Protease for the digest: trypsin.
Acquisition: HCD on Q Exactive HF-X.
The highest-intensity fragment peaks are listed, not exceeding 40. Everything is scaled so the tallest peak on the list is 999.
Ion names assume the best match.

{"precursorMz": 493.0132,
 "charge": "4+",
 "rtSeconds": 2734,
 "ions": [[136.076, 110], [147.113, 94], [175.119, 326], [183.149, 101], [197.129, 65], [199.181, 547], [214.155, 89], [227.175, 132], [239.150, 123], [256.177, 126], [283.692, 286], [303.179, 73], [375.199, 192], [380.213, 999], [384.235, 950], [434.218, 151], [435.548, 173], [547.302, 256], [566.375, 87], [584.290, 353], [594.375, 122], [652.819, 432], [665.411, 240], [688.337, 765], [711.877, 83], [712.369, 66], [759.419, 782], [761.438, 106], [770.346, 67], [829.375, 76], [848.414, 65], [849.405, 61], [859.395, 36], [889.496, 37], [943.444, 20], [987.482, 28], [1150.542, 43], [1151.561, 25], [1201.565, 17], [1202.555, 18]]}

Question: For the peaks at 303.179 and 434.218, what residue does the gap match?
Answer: Difference 131.039, in line with methionine (M) (residue mass 131.040).

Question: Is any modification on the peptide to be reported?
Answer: No, there is none to report.

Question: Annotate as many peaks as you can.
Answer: 175.119 [y1 +R], 303.179 [y2 +Q], 434.218 [y3 +M], 547.302 [y4 +L], 848.414 [y6 +WD], 584.290 [y8++ +YR], 652.819 [y9++ +H], 435.548 [y9+++], 688.337 [y10++ +A], 256.177 [b2 +VR], 384.235 [b3 +Q], 594.375 [b5 +PI], 665.411 [b6 +A], 711.877 [b11++], 987.482 [y7-NH3], 1150.542 [y8-NH3], 239.150 [b2-NH3], 566.375 [a5], 136.076 [Imm-Y]

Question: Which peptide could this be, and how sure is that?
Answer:
- VRQPIAHYRWDLMQR - 99%

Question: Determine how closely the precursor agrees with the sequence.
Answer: The theoretical m/z is 493.0139, which gives an error of -1.4 ppm.

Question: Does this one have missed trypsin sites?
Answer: 2 missed, following R2 and R9.